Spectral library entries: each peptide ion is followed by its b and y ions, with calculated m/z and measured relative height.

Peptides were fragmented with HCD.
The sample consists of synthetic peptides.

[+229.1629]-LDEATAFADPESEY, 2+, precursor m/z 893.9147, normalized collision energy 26
pico 182.081 intens. 50 y1
pico 311.124 intens. 30 y2
pico 343.254 intens. 20 b1
pico 398.156 intens. 100 y3
pico 458.281 intens. 40 b2
pico 587.324 intens. 40 b3
pico 624.251 intens. 589 y5
pico 658.361 intens. 70 b4
pico 739.278 intens. 100 y6
pico 759.409 intens. 150 b5
pico 810.315 intens. 20 y7
pico 830.446 intens. 380 b6
pico 957.384 intens. 30 y8
pico 977.514 intens. 250 b7
pico 1028.421 intens. 10 y9
pico 1048.551 intens. 400 b8
pico 1163.578 intens. 999 b9
pico 1389.674 intens. 70 b11
pico 1476.706 intens. 20 b12

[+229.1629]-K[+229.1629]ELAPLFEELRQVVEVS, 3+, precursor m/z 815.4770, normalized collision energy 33
pico 106.050 intens. 61 y1
pico 205.118 intens. 163 y2
pico 334.161 intens. 61 y3
pico 358.739 intens. 265 b2^2
pico 415.281 intens. 408 b3^2
pico 450.800 intens. 815 b4^2
pico 499.326 intens. 143 b5^2
pico 555.868 intens. 285 b6^2
pico 629.402 intens. 143 b7^2
pico 693.924 intens. 163 b8^2
pico 758.445 intens. 285 b9^2
pico 814.987 intens. 82 b10^2
pico 816.457 intens. 61 y7
pico 893.037 intens. 82 b11^2
pico 900.592 intens. 204 b4
pico 929.541 intens. 102 y8
pico 957.067 intens. 82 b12^2
pico 1006.601 intens. 245 b13^2
pico 1056.135 intens. 326 b14^2
pico 1058.584 intens. 82 y9
pico 1120.656 intens. 999 b15^2
pico 1187.627 intens. 82 y10
pico 1334.695 intens. 82 y11
pico 1544.832 intens. 122 y13
pico 1615.869 intens. 41 y14

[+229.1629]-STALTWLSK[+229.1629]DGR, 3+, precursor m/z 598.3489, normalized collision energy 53
pico 175.119 intens. 290 y1
pico 232.140 intens. 999 y2
pico 317.202 intens. 410 b1
pico 347.167 intens. 60 y3
pico 418.250 intens. 709 b2
pico 489.287 intens. 869 b3
pico 602.371 intens. 350 b4
pico 703.419 intens. 140 b5
pico 704.425 intens. 30 y4
pico 791.457 intens. 20 y5
pico 889.498 intens. 10 b6
pico 904.541 intens. 20 y6

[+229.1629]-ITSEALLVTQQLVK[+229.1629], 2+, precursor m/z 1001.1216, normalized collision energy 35
pico 343.254 intens. 296 b1
pico 376.276 intens. 999 y1
pico 444.302 intens. 102 b2
pico 475.344 intens. 224 y2
pico 588.428 intens. 194 y3
pico 660.377 intens. 285 b4
pico 716.487 intens. 143 y4
pico 731.414 intens. 408 b5
pico 844.498 intens. 560 b6
pico 945.593 intens. 418 y6
pico 957.582 intens. 489 b7
pico 1044.661 intens. 265 y7
pico 1056.650 intens. 398 b8
pico 1157.745 intens. 285 y8
pico 1270.830 intens. 82 y9
pico 1285.756 intens. 61 b10
pico 1341.867 intens. 112 y10
pico 1413.815 intens. 82 b11
pico 1625.968 intens. 71 b13
pico 1658.989 intens. 82 y13

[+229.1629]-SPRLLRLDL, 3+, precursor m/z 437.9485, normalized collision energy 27
pico 132.102 intens. 624 y1
pico 247.129 intens. 437 y2
pico 285.682 intens. 999 b3^2
pico 317.202 intens. 687 b1
pico 398.766 intens. 250 b5^2
pico 414.255 intens. 125 b2
pico 498.322 intens. 250 y8^2
pico 516.314 intens. 375 y4
pico 629.398 intens. 500 y5
pico 742.482 intens. 687 y6

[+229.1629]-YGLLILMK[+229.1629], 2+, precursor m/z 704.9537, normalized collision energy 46
pico 376.276 intens. 380 y1
pico 393.234 intens. 340 b1
pico 450.255 intens. 779 b2
pico 507.316 intens. 300 y2
pico 563.339 intens. 999 b3
pico 620.400 intens. 260 y3
pico 676.423 intens. 759 b4
pico 733.484 intens. 110 y4
pico 789.507 intens. 250 b5
pico 846.568 intens. 50 y5
pico 902.591 intens. 60 b6
pico 1016.674 intens. 20 y7

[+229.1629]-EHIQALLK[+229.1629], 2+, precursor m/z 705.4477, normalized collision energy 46
pico 359.213 intens. 999 b1
pico 369.211 intens. 30 b4^2
pico 376.276 intens. 380 y1
pico 489.360 intens. 190 y2
pico 496.272 intens. 879 b2
pico 602.444 intens. 90 y3
pico 609.356 intens. 220 b3
pico 673.481 intens. 90 y4
pico 737.414 intens. 360 b4
pico 801.540 intens. 60 y5
pico 808.451 intens. 140 b5
pico 914.624 intens. 20 y6

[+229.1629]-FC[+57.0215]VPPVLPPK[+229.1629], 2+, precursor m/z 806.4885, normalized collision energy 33
pico 376.276 intens. 240 y1
pico 377.239 intens. 100 b1
pico 473.328 intens. 90 y2
pico 488.823 intens. 200 y7^2
pico 537.269 intens. 430 b2
pico 570.381 intens. 999 y3
pico 636.338 intens. 719 b3
pico 683.465 intens. 110 y4
pico 733.390 intens. 30 b4
pico 879.586 intens. 50 y6
pico 929.512 intens. 100 b6
pico 976.639 intens. 340 y7
pico 1042.596 intens. 160 b7
pico 1235.738 intens. 10 y9

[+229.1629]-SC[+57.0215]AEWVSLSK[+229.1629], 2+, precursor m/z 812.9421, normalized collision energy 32
pico 317.202 intens. 300 b1
pico 376.276 intens. 480 y1
pico 463.308 intens. 579 y2
pico 477.233 intens. 270 b2
pico 548.270 intens. 250 b3
pico 576.392 intens. 270 y3
pico 663.424 intens. 969 y4
pico 677.313 intens. 999 b4
pico 762.492 intens. 500 y5
pico 863.392 intens. 699 b5
pico 948.572 intens. 559 y6
pico 962.460 intens. 729 b6
pico 1049.492 intens. 340 b7
pico 1077.614 intens. 220 y7
pico 1148.651 intens. 150 y8
pico 1162.576 intens. 170 b8
pico 1249.608 intens. 150 b9
pico 1308.682 intens. 140 y9

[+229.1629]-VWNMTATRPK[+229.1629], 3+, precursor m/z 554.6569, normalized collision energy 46
pico 237.168 intens. 60 y2^2
pico 329.239 intens. 490 b1
pico 376.276 intens. 440 y1
pico 401.261 intens. 20 y5^2
pico 473.328 intens. 999 y2
pico 515.318 intens. 250 b2
pico 517.305 intens. 30 y7^2
pico 574.326 intens. 50 y8^2
pico 629.361 intens. 619 b3
pico 667.366 intens. 80 y9^2
pico 730.477 intens. 20 y4
pico 760.401 intens. 150 b4
pico 801.514 intens. 40 y5
pico 861.449 intens. 120 b5
pico 902.562 intens. 110 y6
pico 932.486 intens. 40 b6
pico 1033.603 intens. 70 y7
pico 1147.646 intens. 120 y8

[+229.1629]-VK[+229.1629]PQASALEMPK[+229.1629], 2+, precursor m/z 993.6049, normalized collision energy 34
pico 329.239 intens. 140 b1
pico 376.276 intens. 110 y1
pico 473.328 intens. 999 y2
pico 535.342 intens. 20 b6^2
pico 570.861 intens. 60 b7^2
pico 604.369 intens. 270 y3
pico 627.403 intens. 80 b8^2
pico 686.497 intens. 589 b2
pico 691.924 intens. 300 b9^2
pico 733.412 intens. 80 y4
pico 757.444 intens. 80 b10^2
pico 829.489 intens. 230 y11^2
pico 846.496 intens. 60 y5
pico 911.608 intens. 60 b4
pico 917.533 intens. 50 y6
pico 982.645 intens. 70 b5
pico 1004.565 intens. 60 y7
pico 1069.677 intens. 40 b6
pico 1075.602 intens. 30 y8
pico 1140.714 intens. 70 b7
pico 1253.798 intens. 60 b8
pico 1300.713 intens. 250 y10
pico 1382.841 intens. 220 b9
pico 1513.881 intens. 160 b10
pico 1657.971 intens. 20 y11

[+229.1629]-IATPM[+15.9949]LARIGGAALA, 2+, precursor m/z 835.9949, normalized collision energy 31
pico 203.139 intens. 60 y2
pico 274.176 intens. 20 y3
pico 343.254 intens. 909 b1
pico 414.291 intens. 649 b2
pico 515.339 intens. 999 b3
pico 550.328 intens. 90 b8^2
pico 606.870 intens. 50 b9^2
pico 663.892 intens. 30 b11^2
pico 699.410 intens. 120 b12^2
pico 734.929 intens. 360 b13^2
pico 791.471 intens. 579 b14^2
pico 799.478 intens. 70 y9
pico 872.511 intens. 30 b6
pico 912.562 intens. 50 y10
pico 943.548 intens. 30 b7
pico 1156.651 intens. 360 y12
pico 1257.698 intens. 100 y13
pico 1328.735 intens. 310 y14